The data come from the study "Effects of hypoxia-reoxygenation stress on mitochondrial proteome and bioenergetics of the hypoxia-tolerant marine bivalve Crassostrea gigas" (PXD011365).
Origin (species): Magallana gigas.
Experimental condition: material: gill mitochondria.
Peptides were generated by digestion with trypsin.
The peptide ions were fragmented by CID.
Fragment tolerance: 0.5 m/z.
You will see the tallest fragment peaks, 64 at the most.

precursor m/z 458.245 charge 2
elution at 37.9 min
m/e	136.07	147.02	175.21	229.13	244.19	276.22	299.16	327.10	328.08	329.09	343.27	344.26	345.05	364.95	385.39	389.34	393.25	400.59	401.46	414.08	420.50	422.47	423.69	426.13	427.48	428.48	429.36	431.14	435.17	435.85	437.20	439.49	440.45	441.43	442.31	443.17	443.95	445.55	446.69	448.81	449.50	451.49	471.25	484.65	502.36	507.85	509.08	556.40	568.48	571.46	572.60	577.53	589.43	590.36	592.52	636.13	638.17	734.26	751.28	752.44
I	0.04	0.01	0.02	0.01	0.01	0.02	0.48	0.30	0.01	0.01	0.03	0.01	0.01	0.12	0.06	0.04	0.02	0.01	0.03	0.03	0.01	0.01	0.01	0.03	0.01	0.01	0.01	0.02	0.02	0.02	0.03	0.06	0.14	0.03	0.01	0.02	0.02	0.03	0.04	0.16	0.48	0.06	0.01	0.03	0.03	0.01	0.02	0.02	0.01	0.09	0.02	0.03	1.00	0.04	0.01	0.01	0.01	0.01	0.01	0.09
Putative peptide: YYSIIEK (near certain, 99%)
Intensity explained: 65%; Cleavages seen: 4 of 6; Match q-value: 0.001; Residues whose order the peaks leave open: I5-K7
Annotated peaks:
- a2, 299.16
- b2, 327.10
- y3, 389.34
- b3, 414.08
- p-H2O^2, 449.50
- y4, 502.36
- y5-H2O, 571.46
- y5-H2O+i, 572.60
- y5, 589.43
- y5+i, 590.36
- y6, 752.44